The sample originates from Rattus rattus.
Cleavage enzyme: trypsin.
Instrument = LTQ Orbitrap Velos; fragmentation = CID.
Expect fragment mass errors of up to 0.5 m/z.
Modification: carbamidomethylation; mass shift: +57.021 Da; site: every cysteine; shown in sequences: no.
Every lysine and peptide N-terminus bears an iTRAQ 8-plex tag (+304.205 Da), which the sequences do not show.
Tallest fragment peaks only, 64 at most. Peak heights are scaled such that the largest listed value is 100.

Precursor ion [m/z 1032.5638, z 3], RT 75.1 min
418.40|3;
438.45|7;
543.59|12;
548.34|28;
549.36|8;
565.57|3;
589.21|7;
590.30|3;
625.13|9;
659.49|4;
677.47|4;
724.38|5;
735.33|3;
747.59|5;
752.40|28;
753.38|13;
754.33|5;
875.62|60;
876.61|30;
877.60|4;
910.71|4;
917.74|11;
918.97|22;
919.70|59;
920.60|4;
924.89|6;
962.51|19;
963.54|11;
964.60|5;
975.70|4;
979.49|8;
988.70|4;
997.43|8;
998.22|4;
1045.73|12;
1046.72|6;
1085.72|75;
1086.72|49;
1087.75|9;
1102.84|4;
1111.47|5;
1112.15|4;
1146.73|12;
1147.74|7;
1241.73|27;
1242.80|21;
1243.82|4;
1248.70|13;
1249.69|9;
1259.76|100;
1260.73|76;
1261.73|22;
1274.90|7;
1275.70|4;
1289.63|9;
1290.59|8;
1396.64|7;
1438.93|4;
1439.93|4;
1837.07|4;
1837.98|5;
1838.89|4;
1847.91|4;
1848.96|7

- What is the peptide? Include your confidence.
  LSLEGLQTLPSM(+15.99)QEYPLPTEPK (99%)

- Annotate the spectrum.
  m/z 418.40: b1
m/z 438.45: y5 2+
m/z 543.59: y7 2+
m/z 548.34: y2
m/z 549.36: y2 isotope
m/z 625.13: y8 2+
m/z 659.49: y3-H2O
m/z 677.47: y3
m/z 747.59: b4
m/z 875.62: y5
m/z 876.61: y5 isotope
m/z 917.74: b6
m/z 918.97: y13 2+
m/z 924.89: b14 2+
m/z 975.70: y14 2+
m/z 988.70: y6
m/z 1045.73: b7
m/z 1046.72: b7 isotope
m/z 1085.72: y7
m/z 1086.72: y7 isotope
m/z 1111.47: b17 2+
m/z 1146.73: b8 or y17 2+
m/z 1241.73: b9-H2O
m/z 1248.70: y8
m/z 1249.69: y8 isotope
m/z 1259.76: b9
m/z 1260.73: b9 isotope
m/z 1274.90: b20 2+
m/z 1837.07: y13
m/z 1837.98: y13 isotope
m/z 1847.91: b14

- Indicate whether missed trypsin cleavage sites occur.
  No, none.

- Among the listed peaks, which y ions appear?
  y2, y3, y5, y6, y7, y8, y13 and y14.

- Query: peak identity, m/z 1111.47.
  m/z 1111.47: b17 2+, the first 17 residues (LSLEGLQTLPSMQEYPL), charge 2+.